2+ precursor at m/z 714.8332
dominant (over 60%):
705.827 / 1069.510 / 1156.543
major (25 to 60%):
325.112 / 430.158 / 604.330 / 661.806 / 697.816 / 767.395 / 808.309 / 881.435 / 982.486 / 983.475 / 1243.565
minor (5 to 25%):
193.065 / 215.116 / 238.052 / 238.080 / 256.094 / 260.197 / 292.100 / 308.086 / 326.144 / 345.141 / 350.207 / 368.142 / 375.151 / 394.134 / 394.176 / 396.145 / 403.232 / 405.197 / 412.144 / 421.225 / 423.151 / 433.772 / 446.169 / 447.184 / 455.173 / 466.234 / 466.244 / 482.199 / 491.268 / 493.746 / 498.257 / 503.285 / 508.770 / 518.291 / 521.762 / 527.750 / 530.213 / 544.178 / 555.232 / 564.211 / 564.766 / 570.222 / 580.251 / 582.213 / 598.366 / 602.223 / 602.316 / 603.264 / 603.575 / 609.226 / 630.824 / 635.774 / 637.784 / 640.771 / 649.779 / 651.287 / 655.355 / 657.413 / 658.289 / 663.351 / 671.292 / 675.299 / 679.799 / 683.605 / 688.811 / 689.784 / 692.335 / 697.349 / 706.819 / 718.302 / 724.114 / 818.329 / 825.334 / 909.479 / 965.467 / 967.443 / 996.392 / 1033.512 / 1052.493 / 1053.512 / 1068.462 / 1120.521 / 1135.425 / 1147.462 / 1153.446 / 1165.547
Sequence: [+57.0215]-QSSSTNYTNELK, 85%
Mods: carbamidomethylation on the N-terminus
Chemical formula: C58H93N17O25
Mass error: -0.7 ppm
Cleavages seen: 9 of 11
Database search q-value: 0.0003
Order not shown by the fragments: N9-E10, L11-K12
Annotation: 256.09 -> b2-NH3, 260.20 -> y2, 345.14 -> internal TNE, 430.16 -> b4-NH3, 447.18 -> b4, 503.29 -> y4, 530.21 -> b5-H2O, 604.33 -> y5, 705.83 -> p-H2O 2+, 767.40 -> y6, 808.31 -> b7-NH3, 825.33 -> b7, 881.44 -> y7, 965.47 -> y8-NH3, 982.49 -> y8, 1052.49 -> y9-NH3, 1069.51 -> y9, 1156.54 -> y10, 1243.57 -> y11

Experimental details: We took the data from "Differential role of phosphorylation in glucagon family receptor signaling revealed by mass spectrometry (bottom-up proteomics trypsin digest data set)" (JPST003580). The specimen is from Homo sapiens. Recorded for this sample: strain: FreeStyle 293-F; material: cells; treatment: vehicle (DMSO); time: 10 min. Enzyme: trypsin.